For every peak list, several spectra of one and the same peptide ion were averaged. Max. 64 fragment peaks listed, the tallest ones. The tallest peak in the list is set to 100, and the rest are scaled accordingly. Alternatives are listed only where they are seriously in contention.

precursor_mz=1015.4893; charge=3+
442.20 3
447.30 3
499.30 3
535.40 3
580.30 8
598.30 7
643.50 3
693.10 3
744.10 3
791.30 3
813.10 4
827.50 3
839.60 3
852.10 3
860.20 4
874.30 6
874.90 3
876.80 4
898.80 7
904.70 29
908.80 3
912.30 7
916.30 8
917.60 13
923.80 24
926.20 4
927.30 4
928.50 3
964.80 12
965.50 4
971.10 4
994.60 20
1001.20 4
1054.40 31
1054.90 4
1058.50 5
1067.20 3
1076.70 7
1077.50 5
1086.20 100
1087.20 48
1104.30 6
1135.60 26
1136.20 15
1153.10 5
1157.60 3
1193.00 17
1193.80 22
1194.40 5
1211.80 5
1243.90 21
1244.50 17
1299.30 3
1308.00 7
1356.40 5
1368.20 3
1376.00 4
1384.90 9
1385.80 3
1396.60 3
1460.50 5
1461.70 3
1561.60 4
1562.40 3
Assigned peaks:
* 874.30 = b8
* 904.70 = y25^3+
* 916.30 = y16^2+
* 917.60 = y26-H2O^3+
* 923.80 = y26^3+
* 964.80 = y17-H2O^2+ or y17-NH3^2+
* 1058.50 = y8
* 1086.20 = y20^2+
* 1135.60 = y21^2+
* 1157.60 = y9
* 1243.90 = y23^2+
* 1368.20 = b26^2+
* 1384.90 = y26^2+
* 1460.50 = y12
* 1461.70 = y12 isotope
* 1561.60 = y13
* 1562.40 = y13 isotope
Likeliest peptide: YIGPQTDVPAGDIGVTGFVVMHM[Oxidation]FGEYK (medium); YIGPQTDVPAGDIGVTGFVVM[Oxidation]HMFGEYK (very low)
Positional isomers that this scan does not fully resolve.

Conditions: The sample was sourced from Schizosaccharomyces pombe. Peptide fragmentation: CID. The fragment scans are low resolution (about ±0.5 m/z).